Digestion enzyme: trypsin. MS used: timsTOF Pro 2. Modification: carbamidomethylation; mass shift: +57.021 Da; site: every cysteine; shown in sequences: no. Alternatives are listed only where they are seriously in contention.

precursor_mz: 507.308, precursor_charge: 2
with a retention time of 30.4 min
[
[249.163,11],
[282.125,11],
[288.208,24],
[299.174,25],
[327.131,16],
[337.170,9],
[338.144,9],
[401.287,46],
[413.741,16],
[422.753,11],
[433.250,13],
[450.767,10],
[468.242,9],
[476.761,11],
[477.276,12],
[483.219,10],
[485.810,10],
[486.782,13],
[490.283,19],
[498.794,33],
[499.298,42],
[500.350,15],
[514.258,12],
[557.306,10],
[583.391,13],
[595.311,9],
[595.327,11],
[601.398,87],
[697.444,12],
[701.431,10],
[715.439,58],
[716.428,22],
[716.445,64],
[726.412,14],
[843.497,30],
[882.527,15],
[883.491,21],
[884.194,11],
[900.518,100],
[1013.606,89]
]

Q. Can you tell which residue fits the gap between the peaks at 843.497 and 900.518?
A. A difference of 57.021 is observed; it matches glycine (G), residue mass 57.021.

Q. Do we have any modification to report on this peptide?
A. No reportable modification.

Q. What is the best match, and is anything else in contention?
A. LGQNTVLLR (very strong)

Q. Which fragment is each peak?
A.
401.287,y_3
500.350,y_4
601.398,y_5
715.439,y_6
843.497,y_7
900.518,y_8
450.767,y_8++
299.174,b_3
514.258,b_5
726.412,b_7
583.391,y_5-H2O
697.444,y_6-H2O
413.741,y_7-NH3++
882.527,y_8-H2O
883.491,y_8-NH3
595.327,b_6-H2O
498.794,prec-NH3++
1013.606,prec

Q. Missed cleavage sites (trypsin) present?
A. None present.

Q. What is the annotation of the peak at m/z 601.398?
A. At m/z 601.398: y_5, corresponding to the last 5 residues (TVLLR), charge 1+.